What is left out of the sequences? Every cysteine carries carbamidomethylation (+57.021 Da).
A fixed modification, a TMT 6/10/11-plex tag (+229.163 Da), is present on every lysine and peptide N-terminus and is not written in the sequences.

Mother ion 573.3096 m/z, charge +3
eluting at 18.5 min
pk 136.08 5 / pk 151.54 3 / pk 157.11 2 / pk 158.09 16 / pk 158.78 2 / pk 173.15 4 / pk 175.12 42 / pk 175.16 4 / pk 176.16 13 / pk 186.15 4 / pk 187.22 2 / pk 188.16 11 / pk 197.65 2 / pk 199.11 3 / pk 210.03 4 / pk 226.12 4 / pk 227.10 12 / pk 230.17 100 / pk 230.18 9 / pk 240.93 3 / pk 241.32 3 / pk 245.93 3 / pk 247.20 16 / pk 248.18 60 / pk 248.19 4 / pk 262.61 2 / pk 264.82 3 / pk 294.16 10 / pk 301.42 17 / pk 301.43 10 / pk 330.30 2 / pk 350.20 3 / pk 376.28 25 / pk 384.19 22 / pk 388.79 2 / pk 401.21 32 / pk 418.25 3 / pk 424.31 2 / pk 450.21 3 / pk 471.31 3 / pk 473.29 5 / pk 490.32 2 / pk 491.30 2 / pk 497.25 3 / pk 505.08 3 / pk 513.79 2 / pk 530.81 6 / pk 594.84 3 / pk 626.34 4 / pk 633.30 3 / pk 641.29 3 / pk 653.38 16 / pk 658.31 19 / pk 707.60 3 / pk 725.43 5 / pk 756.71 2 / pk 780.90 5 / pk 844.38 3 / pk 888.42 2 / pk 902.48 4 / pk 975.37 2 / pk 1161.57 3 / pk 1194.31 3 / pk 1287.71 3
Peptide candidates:
1. GKETADQEPER (prob. 0.99)
Modified residues: only the fixed ones
Chemical formula: C66[13C]8H122N18[15N]2O26
Mass error: +1.2 ppm
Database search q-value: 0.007
Protein's organism: Mus musculus
Fragment matches: 157.11 = y1-18; 158.09 = y1-17; 175.12 = y1; 230.17 = intact tag; 384.19 = y3-17; 401.21 = y3; 473.29 = b5^2+; 530.81 = b6^2+; 594.84 = b7^2+; 641.29 = y5-17; 658.31 = y5; 844.38 = y7

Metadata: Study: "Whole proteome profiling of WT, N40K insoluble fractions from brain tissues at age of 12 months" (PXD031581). This one is from Mus musculus. Recorded for this sample: run type: fraction series; material: hippocampus; time: 12 months of age; extract: RIPA-insoluble fraction (8 M urea, 2% SDS); tmt mix: wild type and N40K transgenic; fraction: 28. Proteins were subjected to digestion with trypsin. Instrument: Q Exactive HF, HCD.